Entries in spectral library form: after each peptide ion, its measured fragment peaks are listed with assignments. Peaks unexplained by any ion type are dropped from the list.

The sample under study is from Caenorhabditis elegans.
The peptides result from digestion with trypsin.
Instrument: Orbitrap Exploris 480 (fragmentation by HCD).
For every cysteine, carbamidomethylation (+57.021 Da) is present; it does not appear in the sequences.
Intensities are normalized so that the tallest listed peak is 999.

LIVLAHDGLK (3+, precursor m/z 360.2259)
-----
(129.102, 300) = y1-H2O;
(130.086, 148) = y1-NH3;
(147.112, 216) = y1;
(185.164, 999) = internal IV-CO;
(199.180, 861) = a2;
(209.103, 68) = internal AH;
(213.159, 371) = internal IV;
(227.174, 138) = b2;
(253.092, 73) = internal HD;
(260.196, 43) = y2;
(285.154, 155) = y5^2;
(317.216, 165) = y3;
(320.672, 160) = y6^2;
(322.188, 43) = internal LAH;
(324.128, 69) = internal AHD;
(326.243, 28) = b3;
(377.214, 367) = y7^2;
(381.150, 49) = internal AHDG;
(421.253, 31) = internal VLAH;
(423.196, 50) = internal HDGL;
(426.748, 188) = y8^2;
(432.243, 201) = y4;
(437.212, 69) = internal LAHD;
(483.287, 29) = y9^2;
(551.288, 28) = y5-H2O;
(569.301, 272) = y5;
(640.338, 903) = y6;
(735.417, 33) = y7-H2O;
(753.421, 566) = y7;
(852.495, 96) = y8
-----
Confidence: near certain

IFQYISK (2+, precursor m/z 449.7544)
-----
(120.080, 999) = imm F;
(129.102, 700) = y1-H2O;
(130.086, 72) = y1-NH3;
(136.075, 152) = imm Y;
(147.112, 130) = y1;
(233.164, 96) = a2;
(234.143, 28) = y2;
(261.160, 35) = b2;
(347.229, 19) = y3;
(510.288, 28) = y4;
(620.344, 22) = y5-H2O;
(621.322, 34) = y5-NH3;
(638.347, 55) = y5;
(785.417, 90) = y6
-----
Confidence: near certain

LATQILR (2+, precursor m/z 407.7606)
-----
(157.133, 542) = a2;
(158.092, 165) = y1-NH3;
(175.118, 720) = y1;
(185.127, 288) = b2;
(288.202, 140) = y2;
(307.186, 55) = y5-NH3^2;
(315.699, 94) = y5^2;
(342.211, 274) = y6-H2O^2;
(401.285, 327) = y3;
(512.318, 88) = y4-NH3;
(529.340, 265) = y4;
(630.391, 999) = y5;
(683.412, 209) = y6-H2O
-----
Confidence: near certain

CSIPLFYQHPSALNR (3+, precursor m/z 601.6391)
-----
(120.080, 166) = imm F;
(133.042, 118) = a1;
(136.075, 213) = imm Y;
(175.119, 177) = y1;
(183.148, 263) = internal IP-CO;
(201.123, 150) = internal SI;
(211.143, 273) = internal IP;
(220.075, 240) = a2;
(230.058, 377) = b2-H2O;
(248.068, 554) = b2;
(343.141, 540) = b3-H2O;
(358.210, 210) = internal PLF;
(397.715, 127) = y7^2;
(543.275, 132) = y9^2;
(560.313, 102) = y5;
(616.812, 223) = y10^2;
(617.311, 235) = y10^2+i;
(657.363, 878) = y6;
(673.350, 207) = y11^2;
(721.877, 928) = y12^2;
(722.376, 999) = y12^2+i;
(786.391, 163) = internal PLFYQH;
(794.423, 370) = y7;
(922.478, 207) = y8;
(1085.540, 220) = y9;
(1345.699, 96) = y11
-----
Confidence: near certain

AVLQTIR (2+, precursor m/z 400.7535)
-----
(143.117, 855) = a2;
(158.092, 24) = y1-NH3;
(171.112, 325) = b2;
(175.118, 205) = y1;
(185.163, 71) = internal VL-CO;
(186.169, 12) = internal VL-CO+i;
(187.143, 25) = internal TI-CO;
(197.129, 12) = internal TI-H2O;
(213.158, 26) = internal VL;
(215.138, 18) = internal TI;
(242.149, 68) = internal LQ;
(250.152, 17) = y4-H2O^2;
(271.177, 19) = y2-NH3;
(284.198, 13) = b3;
(288.201, 50) = y2;
(306.693, 23) = y5-H2O^2;
(307.189, 28) = y5-NH3^2;
(315.699, 56) = y5^2;
(372.225, 21) = y3-NH3;
(389.248, 269) = y3;
(499.297, 55) = y4-H2O;
(500.281, 89) = y4-NH3;
(517.306, 463) = y4;
(612.378, 17) = y5-H2O;
(613.362, 45) = y5-NH3;
(630.389, 999) = y5;
(729.460, 30) = y6
-----
Confidence: near certain

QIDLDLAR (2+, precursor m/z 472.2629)
-----
(158.092, 46) = y1-NH3;
(175.118, 229) = y1;
(185.128, 41) = internal LA;
(201.122, 225) = internal ID-CO;
(214.154, 320) = a2;
(224.137, 118) = b2-H2O;
(225.120, 117) = b2-NH3;
(229.119, 105) = internal ID;
(242.148, 54) = b2;
(246.154, 117) = y2;
(339.165, 94) = b3-H2O;
(340.152, 81) = b3-NH3;
(344.143, 81) = internal DLD;
(359.240, 337) = y3;
(457.235, 45) = y4-NH3;
(463.257, 710) = prec-H2O^2;
(474.265, 585) = y4;
(567.272, 95) = b5-H2O;
(568.261, 41) = b5-NH3;
(587.348, 322) = y5;
(702.375, 999) = y6;
(815.465, 84) = y7
-----
Confidence: near certain